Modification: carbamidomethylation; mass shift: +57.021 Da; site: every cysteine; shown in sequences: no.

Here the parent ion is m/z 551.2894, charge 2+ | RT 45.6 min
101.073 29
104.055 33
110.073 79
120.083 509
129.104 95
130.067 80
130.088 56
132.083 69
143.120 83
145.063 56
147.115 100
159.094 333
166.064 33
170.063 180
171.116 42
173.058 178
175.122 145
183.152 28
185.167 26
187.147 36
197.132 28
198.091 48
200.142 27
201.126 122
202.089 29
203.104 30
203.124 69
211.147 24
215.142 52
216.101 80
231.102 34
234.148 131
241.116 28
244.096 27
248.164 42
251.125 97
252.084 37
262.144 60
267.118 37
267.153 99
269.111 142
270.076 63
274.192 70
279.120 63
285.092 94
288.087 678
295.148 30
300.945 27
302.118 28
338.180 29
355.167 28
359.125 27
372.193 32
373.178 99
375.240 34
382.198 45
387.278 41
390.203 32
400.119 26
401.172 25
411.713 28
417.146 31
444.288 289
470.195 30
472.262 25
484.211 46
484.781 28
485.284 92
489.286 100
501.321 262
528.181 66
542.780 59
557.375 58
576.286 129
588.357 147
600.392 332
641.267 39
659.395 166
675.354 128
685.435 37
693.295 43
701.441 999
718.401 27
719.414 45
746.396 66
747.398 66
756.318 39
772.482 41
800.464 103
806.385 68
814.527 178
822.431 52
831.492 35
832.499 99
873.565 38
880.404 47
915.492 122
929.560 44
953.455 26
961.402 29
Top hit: WDDQLPISK [0.99]
Modifications: none
Error: +12.7 ppm
Explained intensity: 17%
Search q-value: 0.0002
Marked peaks: 101.07: immonium Q, 129.10: y1-H2O, 130.09: y1-NH3, 147.12: y1, 159.09: immonium W, 234.15: y2, 302.12: b2, 417.15: b3, 444.29: y4, 528.18: b4-NH3, 542.78: parent-NH3++, 557.38: y5, 641.27: b5-NH3, 685.44: y6, 800.46: y7, 915.49: y8
Likely interfering peptide: DGDITVNIVR (2+, m/z 551.31): 173.06: b2, 175.12: y1, 274.19: y2, 288.09: b3, 387.28: y3, 401.17: b4, 501.32: y4, 600.39: y5, 701.44: y6, 814.53: y7, 929.56: y8

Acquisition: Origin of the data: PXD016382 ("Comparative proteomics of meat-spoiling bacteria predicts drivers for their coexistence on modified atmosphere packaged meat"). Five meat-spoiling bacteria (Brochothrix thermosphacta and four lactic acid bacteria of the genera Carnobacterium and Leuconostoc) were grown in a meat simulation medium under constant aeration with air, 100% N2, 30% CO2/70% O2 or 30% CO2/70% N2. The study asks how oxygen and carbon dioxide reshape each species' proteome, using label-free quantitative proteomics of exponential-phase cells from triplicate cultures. Sample details: material: bacterial cells; medium: meat simulation medium; time: exponential growth phase. Proteins were digested with trypsin. Acquired on Q Exactive HF-X with HCD.